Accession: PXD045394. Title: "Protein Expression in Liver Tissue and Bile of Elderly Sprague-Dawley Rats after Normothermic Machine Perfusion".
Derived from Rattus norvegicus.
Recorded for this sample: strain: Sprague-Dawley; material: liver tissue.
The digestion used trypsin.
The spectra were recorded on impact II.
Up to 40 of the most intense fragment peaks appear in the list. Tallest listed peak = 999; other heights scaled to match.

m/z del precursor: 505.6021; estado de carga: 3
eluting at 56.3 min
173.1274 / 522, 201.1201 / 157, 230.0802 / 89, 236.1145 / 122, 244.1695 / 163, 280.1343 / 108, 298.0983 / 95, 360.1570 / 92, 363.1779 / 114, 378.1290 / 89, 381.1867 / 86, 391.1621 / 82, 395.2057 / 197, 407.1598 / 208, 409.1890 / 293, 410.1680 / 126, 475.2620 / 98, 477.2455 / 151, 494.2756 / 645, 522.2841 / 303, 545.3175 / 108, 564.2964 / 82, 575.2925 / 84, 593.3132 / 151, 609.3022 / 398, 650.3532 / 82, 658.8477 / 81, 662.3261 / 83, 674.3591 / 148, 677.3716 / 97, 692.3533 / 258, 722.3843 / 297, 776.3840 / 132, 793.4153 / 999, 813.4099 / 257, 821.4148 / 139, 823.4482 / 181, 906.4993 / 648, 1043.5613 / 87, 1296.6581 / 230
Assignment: SLEAAHLAIDVGYR [near certain, 99%]
PTMs: none | Formula: C67H107N19O21 | Precursor mass error: -2.9 ppm | Bonds covered: 9 of 13 | Measured neutral mass: 1513.784 Da | Order taken from the database: S1-L2, G12-R14
Explained peaks:
- 173.1274: a_2
- 201.1201: b_2
- 395.2057: y_3
- 477.2455: y_4-NH3
- 494.2756: y_4
- 522.2841: y_9++
- 593.3132: y_11++
- 609.3022: b_6
- 722.3843: b_7
- 776.3840: y_7-NH3
- 793.4153: b_8
- 906.4993: b_9
- 1043.5613: y_9
- 1296.6581: y_12-H2O